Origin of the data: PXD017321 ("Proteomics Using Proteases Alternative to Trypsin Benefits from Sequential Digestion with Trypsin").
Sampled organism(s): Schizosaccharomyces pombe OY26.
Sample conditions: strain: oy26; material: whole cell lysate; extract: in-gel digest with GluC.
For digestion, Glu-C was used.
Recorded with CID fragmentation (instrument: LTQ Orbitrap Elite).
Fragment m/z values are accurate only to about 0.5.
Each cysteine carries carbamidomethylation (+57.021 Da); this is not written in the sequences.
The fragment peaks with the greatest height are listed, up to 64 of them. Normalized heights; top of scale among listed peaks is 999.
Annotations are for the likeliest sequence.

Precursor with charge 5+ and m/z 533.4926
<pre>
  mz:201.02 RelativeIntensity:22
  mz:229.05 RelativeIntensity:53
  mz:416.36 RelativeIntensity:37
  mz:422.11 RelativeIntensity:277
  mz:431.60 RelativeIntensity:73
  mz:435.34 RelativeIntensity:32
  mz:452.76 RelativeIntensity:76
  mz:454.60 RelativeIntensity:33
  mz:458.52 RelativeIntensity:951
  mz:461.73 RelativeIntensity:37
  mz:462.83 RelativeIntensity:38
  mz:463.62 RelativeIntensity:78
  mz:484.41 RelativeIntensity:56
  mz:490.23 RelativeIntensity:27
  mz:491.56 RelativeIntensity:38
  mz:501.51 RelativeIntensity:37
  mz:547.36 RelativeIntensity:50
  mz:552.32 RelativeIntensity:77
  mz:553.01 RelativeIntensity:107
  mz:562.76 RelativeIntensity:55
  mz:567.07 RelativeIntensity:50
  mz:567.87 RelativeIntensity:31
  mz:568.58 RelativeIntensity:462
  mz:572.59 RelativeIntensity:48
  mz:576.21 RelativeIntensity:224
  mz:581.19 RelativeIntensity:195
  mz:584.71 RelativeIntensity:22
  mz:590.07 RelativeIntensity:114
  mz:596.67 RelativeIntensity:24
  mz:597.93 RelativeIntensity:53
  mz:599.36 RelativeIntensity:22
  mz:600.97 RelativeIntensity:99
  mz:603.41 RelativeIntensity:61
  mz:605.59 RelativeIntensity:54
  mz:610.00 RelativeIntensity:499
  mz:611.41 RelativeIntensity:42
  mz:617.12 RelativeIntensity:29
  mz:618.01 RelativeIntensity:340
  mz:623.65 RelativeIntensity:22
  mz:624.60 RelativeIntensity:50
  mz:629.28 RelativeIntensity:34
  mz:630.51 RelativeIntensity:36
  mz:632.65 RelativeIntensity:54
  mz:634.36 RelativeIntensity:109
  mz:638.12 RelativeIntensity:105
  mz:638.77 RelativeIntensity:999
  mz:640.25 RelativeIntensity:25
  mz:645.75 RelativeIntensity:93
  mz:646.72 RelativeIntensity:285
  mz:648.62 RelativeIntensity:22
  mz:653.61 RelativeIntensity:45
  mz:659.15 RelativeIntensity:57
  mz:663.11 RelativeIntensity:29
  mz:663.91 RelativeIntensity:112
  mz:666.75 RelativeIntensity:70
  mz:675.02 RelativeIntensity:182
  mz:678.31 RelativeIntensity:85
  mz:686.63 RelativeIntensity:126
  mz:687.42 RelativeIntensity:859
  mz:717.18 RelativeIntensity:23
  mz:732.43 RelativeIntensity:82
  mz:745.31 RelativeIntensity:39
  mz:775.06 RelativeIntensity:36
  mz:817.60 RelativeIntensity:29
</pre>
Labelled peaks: 610.00 = y11^2; 638.77 = y12^2 +G; 458.52 = y13^3 +P; 732.43 = y20^3; 229.05 = b2 +ID; 745.31 = b6; 590.07 = b10^2; 646.72 = b11^2 +L; 599.36 = b5-18; 678.31 = y13-17^2 or y13-18^2
Rank 1: IDLKFQGKTFLPGDGGLVKRTVNC
ID confidence: confident, 99%
Runners-up: none found
Calculated monoisotopic mass: 2662.4265 Da
Precursor mass error: +0.0 ppm
Share of listed intensity explained: 38%
Bond coverage: 7 of 23
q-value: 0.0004
From protein: Glutamate synthase [NADH] (glt1, Q9C102)
Species: Schizosaccharomyces pombe
Precursor neutral mass: 2662.427 Da
Residues whose order the peaks leave open: I1-D2, L3-K4, F5-Q6, G7-F10, D14-C24